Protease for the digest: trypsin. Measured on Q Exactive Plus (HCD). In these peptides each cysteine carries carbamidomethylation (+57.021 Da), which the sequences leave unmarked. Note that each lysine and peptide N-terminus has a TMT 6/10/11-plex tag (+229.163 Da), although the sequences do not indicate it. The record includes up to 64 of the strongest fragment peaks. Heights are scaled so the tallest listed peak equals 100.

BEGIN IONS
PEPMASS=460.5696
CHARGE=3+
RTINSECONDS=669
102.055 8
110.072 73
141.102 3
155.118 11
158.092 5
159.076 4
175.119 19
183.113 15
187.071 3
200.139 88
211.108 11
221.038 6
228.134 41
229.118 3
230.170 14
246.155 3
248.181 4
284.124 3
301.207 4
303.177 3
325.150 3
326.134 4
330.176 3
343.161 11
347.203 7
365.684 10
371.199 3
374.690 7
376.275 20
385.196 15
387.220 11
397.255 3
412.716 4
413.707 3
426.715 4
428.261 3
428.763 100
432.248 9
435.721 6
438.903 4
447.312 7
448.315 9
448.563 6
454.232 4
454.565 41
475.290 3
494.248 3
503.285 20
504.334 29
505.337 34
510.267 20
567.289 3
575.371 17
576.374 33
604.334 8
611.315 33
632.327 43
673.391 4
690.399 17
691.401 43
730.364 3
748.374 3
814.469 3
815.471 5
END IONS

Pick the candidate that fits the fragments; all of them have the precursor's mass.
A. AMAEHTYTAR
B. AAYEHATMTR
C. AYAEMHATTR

Option A. Totals of matched b and y ions: 13 for A, 2 for B and 2 for C.

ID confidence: very high, 99%
Identified fragments: 102.06 is immonium E, 110.07 is immonium H, 158.09 is y1-NH3, 175.12 is y1, 230.17 is cleaved tag, 246.16 is y2, 301.21 is b1, 330.18 is y3-NH3, 347.20 is y3, 365.68 is y6-H2O++, 374.69 is y6++, 385.20 is b5++, 426.72 is b6-H2O++, 432.25 is b2, 435.72 is b6++, 454.57 is prec-H2O+++, 475.29 is a3, 503.29 is b3, 510.27 is y4, 604.33 is a4, 611.32 is y5, 632.33 is b4, 730.36 is y6-H2O, 748.37 is y6